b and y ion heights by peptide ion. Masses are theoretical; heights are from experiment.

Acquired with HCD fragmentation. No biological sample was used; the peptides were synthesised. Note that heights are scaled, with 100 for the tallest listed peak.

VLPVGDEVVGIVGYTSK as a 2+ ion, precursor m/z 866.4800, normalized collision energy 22
MZ=213.160|INT=2.7 b2+
MZ=234.145|INT=0.6 y2+
MZ=310.213|INT=1.1 b3+
MZ=335.193|INT=1.5 y3+
MZ=409.281|INT=1.2 b4+
MZ=466.302|INT=0.8 b5+
MZ=498.256|INT=0.6 y4+
MZ=555.277|INT=2.9 y5+
MZ=581.329|INT=0.3 b6+
MZ=654.346|INT=2.7 y6+
MZ=710.372|INT=0.9 b7+
MZ=711.877|INT=0.2 y14++
MZ=760.404|INT=100.0 y15++
MZ=767.430|INT=0.9 y7+
MZ=809.440|INT=2.1 b8+
MZ=816.946|INT=2.4 y16++
MZ=824.451|INT=5.2 y8+
MZ=908.509|INT=2.2 b9+
MZ=923.520|INT=3.2 y9+
MZ=965.530|INT=1.0 b10+
MZ=1022.588|INT=1.2 y10+
MZ=1078.614|INT=1.0 b11+
MZ=1151.631|INT=0.9 y11+
MZ=1177.683|INT=0.8 b12+
MZ=1234.704|INT=0.2 b13+
MZ=1266.658|INT=0.8 y12+
MZ=1323.679|INT=3.2 y13+
MZ=1397.767|INT=0.4 b14+
MZ=1422.747|INT=0.6 y14+
MZ=1498.815|INT=0.1 b15+
MZ=1519.800|INT=2.7 y15+

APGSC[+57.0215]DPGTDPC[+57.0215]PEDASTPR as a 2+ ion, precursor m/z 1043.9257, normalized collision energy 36
MZ=169.097|INT=6.9 b2+
MZ=175.119|INT=2.4 y1+
MZ=226.119|INT=3.8 b3+
MZ=272.172|INT=8.9 y2+
MZ=313.151|INT=4.7 b4+
MZ=373.219|INT=3.1 y3+
MZ=460.251|INT=3.9 y4+
MZ=473.181|INT=2.7 b5+
MZ=531.289|INT=32.8 y5+
MZ=565.251|INT=2.4 y10++
MZ=588.208|INT=17.8 b6+
MZ=646.315|INT=7.4 y6+
MZ=742.282|INT=0.6 b8+
MZ=750.325|INT=3.9 y14++
MZ=775.358|INT=1.8 y7+
MZ=843.330|INT=0.6 b9+
MZ=872.411|INT=20.4 y8+
MZ=958.357|INT=4.8 b10+
MZ=1008.407|INT=2.1 y19++
MZ=1032.442|INT=3.7 y9+
MZ=1129.494|INT=100.0 y10+
MZ=1244.521|INT=6.9 y11+
MZ=1345.569|INT=2.0 y12+
MZ=1402.590|INT=4.2 y13+
MZ=1499.643|INT=26.2 y14+
MZ=1614.670|INT=0.9 y15+
MZ=1918.754|INT=0.7 y18+

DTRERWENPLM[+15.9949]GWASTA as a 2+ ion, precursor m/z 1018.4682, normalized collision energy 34
MZ=191.103|INT=26.8 y2+
MZ=278.135|INT=11.4 y3+
MZ=373.183|INT=19.2 b3+
MZ=502.226|INT=30.1 b4+
MZ=535.251|INT=11.3 y5+
MZ=544.249|INT=7.1 b8++
MZ=592.273|INT=12.0 y6+
MZ=592.776|INT=10.0 b9++
MZ=649.318|INT=20.7 b10++
MZ=658.327|INT=20.5 b5+
MZ=722.836|INT=8.8 b11++
MZ=751.346|INT=9.1 b12++
MZ=844.386|INT=19.8 b13++
MZ=844.406|INT=19.8 b6+
MZ=879.904|INT=7.9 b14++
MZ=910.431|INT=7.7 y15++
MZ=923.420|INT=15.1 b15++
MZ=949.445|INT=8.2 y9+
MZ=960.955|INT=100.0 y16++
MZ=973.449|INT=33.5 b7+
MZ=1087.492|INT=13.0 b8+

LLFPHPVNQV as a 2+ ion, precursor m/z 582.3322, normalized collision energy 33
MZ=118.086|INT=18.1 y1+
MZ=227.175|INT=100.0 b2+
MZ=246.145|INT=5.6 y2+
MZ=360.188|INT=11.4 y3+
MZ=556.309|INT=74.9 y5+
MZ=608.355|INT=9.8 b5+
MZ=693.368|INT=27.7 y6+
MZ=790.421|INT=51.2 y7+
MZ=918.520|INT=20.6 b8+
MZ=937.489|INT=56.1 y8+
MZ=1046.578|INT=6.2 b9+
MZ=1050.573|INT=11.7 y9+

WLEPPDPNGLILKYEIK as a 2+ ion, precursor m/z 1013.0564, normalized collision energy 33
MZ=147.113|INT=14.5 y1+
MZ=260.197|INT=20.3 y2+
MZ=300.171|INT=24.8 b2+
MZ=429.213|INT=6.0 b3+
MZ=552.303|INT=19.7 y4+
MZ=644.387|INT=14.8 y11++
MZ=680.398|INT=11.1 y5+
MZ=793.482|INT=12.8 y6+
MZ=798.953|INT=100.0 y14++
MZ=906.566|INT=8.5 y7+
MZ=1076.671|INT=7.2 y9+
MZ=1287.767|INT=42.7 y11+
MZ=1499.847|INT=11.8 y13+
MZ=1596.900|INT=20.5 y14+

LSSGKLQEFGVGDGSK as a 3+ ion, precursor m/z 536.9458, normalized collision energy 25
MZ=147.113|INT=3.4 y1+
MZ=201.123|INT=25.0 b2+
MZ=281.645|INT=1.1 y6++
MZ=291.166|INT=6.4 y3+
MZ=357.711|INT=0.9 b7++
MZ=383.690|INT=3.9 y8++
MZ=406.193|INT=1.4 y4+
MZ=422.232|INT=2.5 b8++
MZ=463.215|INT=13.0 y5+
MZ=473.272|INT=2.1 b5+
MZ=495.766|INT=1.3 b9++
MZ=524.277|INT=1.7 b10++
MZ=562.283|INT=4.5 y6+
MZ=568.783|INT=0.8 y11++
MZ=573.811|INT=0.8 b11++
MZ=619.305|INT=22.8 y7+
MZ=632.830|INT=1.9 y12++
MZ=661.341|INT=11.0 y13++
MZ=704.857|INT=100.0 y14++
MZ=714.414|INT=1.7 b7+
MZ=731.862|INT=0.6 b15++
MZ=748.373|INT=96.9 y15++
MZ=766.373|INT=8.8 y8+
MZ=843.457|INT=6.9 b8+
MZ=895.416|INT=4.8 y9+
MZ=1023.474|INT=2.9 y10+
MZ=1047.547|INT=1.8 b10+
MZ=1136.558|INT=2.6 y11+

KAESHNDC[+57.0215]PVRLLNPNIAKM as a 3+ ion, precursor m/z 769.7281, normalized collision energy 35
MZ=150.058|INT=19.0 y1+
MZ=200.139|INT=35.1 b2+
MZ=278.153|INT=45.4 y2+
MZ=329.182|INT=8.9 b3+
MZ=349.190|INT=14.8 y3+
MZ=391.675|INT=7.3 b7++
MZ=416.214|INT=7.1 b4+
MZ=471.690|INT=5.5 b8++
MZ=507.294|INT=6.0 y9++
MZ=553.273|INT=9.9 b5+
MZ=647.802|INT=10.4 b11++
MZ=673.370|INT=7.6 y6+
MZ=704.344|INT=15.6 b12++
MZ=760.886|INT=25.2 b13++
MZ=782.343|INT=12.3 b7+
MZ=817.907|INT=100.0 b14++
MZ=866.433|INT=6.6 b15++
MZ=923.455|INT=70.0 b16++
MZ=979.997|INT=10.8 b17++
MZ=1015.515|INT=12.3 b18++